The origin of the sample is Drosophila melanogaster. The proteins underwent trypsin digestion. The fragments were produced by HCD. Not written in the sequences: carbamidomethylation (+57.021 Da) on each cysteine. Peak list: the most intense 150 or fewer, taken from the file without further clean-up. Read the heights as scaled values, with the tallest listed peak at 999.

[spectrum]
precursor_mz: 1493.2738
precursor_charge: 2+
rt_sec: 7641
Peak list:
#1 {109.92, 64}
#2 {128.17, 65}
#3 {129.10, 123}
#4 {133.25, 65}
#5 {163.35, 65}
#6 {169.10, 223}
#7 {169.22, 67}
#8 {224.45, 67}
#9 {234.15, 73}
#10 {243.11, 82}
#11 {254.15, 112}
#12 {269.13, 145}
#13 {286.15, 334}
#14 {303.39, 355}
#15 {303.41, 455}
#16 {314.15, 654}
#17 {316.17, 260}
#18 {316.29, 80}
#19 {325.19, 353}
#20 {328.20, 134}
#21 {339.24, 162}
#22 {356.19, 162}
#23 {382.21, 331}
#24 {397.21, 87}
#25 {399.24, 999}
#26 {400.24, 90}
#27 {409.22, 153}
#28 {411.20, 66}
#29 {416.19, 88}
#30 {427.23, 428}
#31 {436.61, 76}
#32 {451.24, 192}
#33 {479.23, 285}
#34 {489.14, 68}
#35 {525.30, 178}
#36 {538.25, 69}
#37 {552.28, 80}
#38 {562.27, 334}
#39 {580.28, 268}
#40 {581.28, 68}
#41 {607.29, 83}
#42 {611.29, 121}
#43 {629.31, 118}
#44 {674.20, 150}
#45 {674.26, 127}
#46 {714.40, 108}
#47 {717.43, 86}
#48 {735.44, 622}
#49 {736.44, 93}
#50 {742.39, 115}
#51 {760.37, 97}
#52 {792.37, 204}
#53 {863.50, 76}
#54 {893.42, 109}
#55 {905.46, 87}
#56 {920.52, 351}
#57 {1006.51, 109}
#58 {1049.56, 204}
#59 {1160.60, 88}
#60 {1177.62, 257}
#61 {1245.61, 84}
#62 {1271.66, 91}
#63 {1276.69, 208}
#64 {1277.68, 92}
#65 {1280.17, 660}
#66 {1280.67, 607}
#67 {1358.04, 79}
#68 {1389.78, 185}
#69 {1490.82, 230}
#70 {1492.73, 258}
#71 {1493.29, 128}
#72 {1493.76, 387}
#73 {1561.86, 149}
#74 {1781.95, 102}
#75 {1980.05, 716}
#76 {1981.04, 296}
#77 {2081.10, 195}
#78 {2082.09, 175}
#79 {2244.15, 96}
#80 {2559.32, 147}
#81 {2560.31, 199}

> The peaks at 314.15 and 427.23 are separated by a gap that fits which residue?
With a residue mass of 113.08, leucine or isoleucine (L/I) matches the gap of 113.08.

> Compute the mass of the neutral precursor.
It comes to 2984.533 Da, via (m/z − 1.00728) × 2.

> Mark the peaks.
234.15 = y2 +SK, 397.21 = y3 +Y, 525.30 = y4 +K, 735.44 = y6 +PI, 863.50 = y8 +GA, 920.52 = y9 +G, 1049.56 = y10 +E, 1177.62 = y11 +Q, 1276.69 = y12 +V, 1389.78 = y13 +L, 1490.82 = y14 +T, 1561.86 = y15 +A, 1781.95 = y17 +GY, 1980.05 = y19 +PT, 2081.10 = y20 +T, 2244.15 = y21 +Y, 2559.32 = y24 +PAF, 1280.17 = y24^2+, 314.15 = b5, 427.23 = b6 +I, 742.39 = b9 +PAF, 905.46 = b10 +Y, 1006.51 = b11 +T, 129.10 = y1-H2O, 717.43 = y6-H2O, 1160.60 = y11-NH3, 1271.66 = y24-NH3^2+, 409.22 = b6-H2O, 286.15 = a5, 399.24 = a6, 714.40 = a9, 169.10 = int PA, 243.11 = int GGAG, 316.17 = int PAF, 339.24 = int PIK, 479.23 = int PAFY, 580.28 = int PAFYT, 400.24 = a6 iso1, 581.28 = int PAFYT iso1, 736.44 = y6 iso1, 1280.67 = y24^2+ iso1, 1981.04 = y19 iso1, 2082.09 = y20 iso1, 2560.31 = y24 iso1

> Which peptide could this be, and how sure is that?
AGGAGIPAFYTPTGYATLVQEGGAPIKYSK
Estimated confidence: firm

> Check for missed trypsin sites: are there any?
1 in total, after K27.

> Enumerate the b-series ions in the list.
b5, b6, b9, b10 and b11.